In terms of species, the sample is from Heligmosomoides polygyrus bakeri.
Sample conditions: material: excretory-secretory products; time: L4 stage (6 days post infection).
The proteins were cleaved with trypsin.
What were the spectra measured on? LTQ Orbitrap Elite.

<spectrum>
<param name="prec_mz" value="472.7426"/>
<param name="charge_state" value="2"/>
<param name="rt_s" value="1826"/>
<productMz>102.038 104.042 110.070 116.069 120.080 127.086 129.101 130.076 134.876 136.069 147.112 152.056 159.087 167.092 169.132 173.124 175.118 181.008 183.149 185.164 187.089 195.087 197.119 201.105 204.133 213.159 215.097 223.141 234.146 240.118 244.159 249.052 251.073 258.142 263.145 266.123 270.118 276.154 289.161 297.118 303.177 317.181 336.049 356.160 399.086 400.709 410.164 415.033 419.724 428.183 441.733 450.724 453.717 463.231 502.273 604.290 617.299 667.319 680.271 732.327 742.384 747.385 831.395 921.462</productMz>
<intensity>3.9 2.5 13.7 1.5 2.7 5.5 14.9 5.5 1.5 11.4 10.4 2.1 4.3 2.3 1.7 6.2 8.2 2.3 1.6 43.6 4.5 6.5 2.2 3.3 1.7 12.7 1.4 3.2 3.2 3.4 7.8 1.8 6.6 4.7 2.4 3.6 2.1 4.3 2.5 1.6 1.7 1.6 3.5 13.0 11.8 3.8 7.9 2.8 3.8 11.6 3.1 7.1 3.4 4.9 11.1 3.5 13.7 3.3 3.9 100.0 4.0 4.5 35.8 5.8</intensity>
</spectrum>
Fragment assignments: 175.118 is y1 +R | 289.161 is y2 +N | 502.273 is y4 +NV | 617.299 is y5 +D | 732.327 is y6 +D | 831.395 is y7 +V | 213.159 is b2 +IV | 185.164 is a2
Candidates: {"IVDDNVNR": "99%"}
Mods: none; Theoretical neutral mass: 943.4723 Da; Precursor error: -1.8 ppm; Cleavages seen: 6 of 7; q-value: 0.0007; Organism: Heligmosomoides polygyrus; Observed mass: 943.471 Da; Cleavage: one end was not made by the enzyme